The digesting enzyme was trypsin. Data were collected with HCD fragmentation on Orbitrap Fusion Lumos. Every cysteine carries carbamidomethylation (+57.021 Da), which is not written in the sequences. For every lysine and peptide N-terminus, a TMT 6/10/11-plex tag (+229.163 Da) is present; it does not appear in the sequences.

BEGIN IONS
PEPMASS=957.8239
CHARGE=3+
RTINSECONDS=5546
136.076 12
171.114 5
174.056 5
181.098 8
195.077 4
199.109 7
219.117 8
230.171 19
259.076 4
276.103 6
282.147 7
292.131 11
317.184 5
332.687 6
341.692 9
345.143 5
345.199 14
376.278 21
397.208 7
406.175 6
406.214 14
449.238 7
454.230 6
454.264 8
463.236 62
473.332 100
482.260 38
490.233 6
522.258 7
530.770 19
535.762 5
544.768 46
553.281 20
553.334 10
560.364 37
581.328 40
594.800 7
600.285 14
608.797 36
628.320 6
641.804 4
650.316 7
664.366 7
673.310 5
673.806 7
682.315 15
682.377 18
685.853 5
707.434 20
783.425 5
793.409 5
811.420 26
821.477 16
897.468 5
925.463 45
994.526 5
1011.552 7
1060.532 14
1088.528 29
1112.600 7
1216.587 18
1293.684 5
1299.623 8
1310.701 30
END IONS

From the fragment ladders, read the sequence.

Given a precursor m/z of 957.8239 and a charge of 3+, the neutral mass equals 2870.450 Da.

y ladder, read from the C-terminal end, beginning with water plus a proton (19.018):
y1 376.278: +357.260 = K(+229.16)
y2 473.332: +97.054 = P
y3 560.364: +87.032 = S
y4 707.434: +147.070 = F
y5 821.477: +114.043 = N
y6 1011.552: +190.075 = W(+3.99)
y7 1112.600: +101.048 = T
y9 1310.701: +198.101 = a gap (could be P + T, in either order)
What is left from the last y ion to MH+: 1560.76 = an unassigned stretch

b series from the N-terminal end, starting value H+ (1.007):
b1 345.199: +344.192 = D with the terminal +229.16
b2 482.260: +137.061 = H
b3 581.328: +99.068 = V
b4 682.377: +101.049 = T
b5 811.420: +129.043 = E
b6 925.463: +114.043 = N
b7 1088.528: +163.065 = Y
b8 1216.587: +128.059 = Q

Given the precursor mass, the b ion at 1216.587 and the y ion at 1310.701 break bonds that are 345.18 apart: an unassigned stretch

That gives DHVTENYQ[345.18 Da][198.101 Da]TW(kyn)NFSPK; these steps do not settle the rest.

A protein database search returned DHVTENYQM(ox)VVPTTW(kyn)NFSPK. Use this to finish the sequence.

345.18 = M(ox)VV (calculated 345.172)
198.101 = PT (calculated 198.100)
Total: 2870.431 Da calculated, 2870.450 Da from the precursor.

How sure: 0.90
Fragment ions: 136.076 (imm(Y)); 171.114 (int. PT-CO); 181.098 (int. PT-H2O); 199.109 (int. PT); 230.171 (whole tag); 276.103 (int. QM(ox)); 292.131 (int. YQ); 332.687 (b4-H2O²⁺); 341.692 (b4²⁺); 345.143 (int. TEN); 345.199 (b1); 376.278 (y1); 397.208 (b5-H2O²⁺); 406.175 (int. NYQ); 406.214 (b5²⁺); 454.230 (b6-H2O²⁺); 454.264 (a2); 463.236 (b6²⁺); 473.332 (y2); 482.260 (b2); 490.233 (int. PTTW(kyn)); 535.762 (b7-H2O²⁺); 544.768 (b7²⁺); 553.334 (a3); 560.364 (y3); 581.328 (b3); 600.285 (b8-NH3²⁺); 608.797 (b8²⁺); 664.366 (b4-H2O); 673.310 (b9-H2O²⁺); 673.806 (b9-NH3²⁺); 682.315 (b9²⁺); 682.377 (b4); 707.434 (y4); 783.425 (a5); 793.409 (b5-H2O); 811.420 (b5); 821.477 (y5); 897.468 (a6); 925.463 (b6); 994.526 (y6-NH3); 1011.552 (y6); 1060.532 (a7); 1088.528 (b7); 1112.600 (y7); 1216.587 (b8); 1293.684 (y9-NH3); 1299.623 (b9-CH4SO); 1310.701 (y9)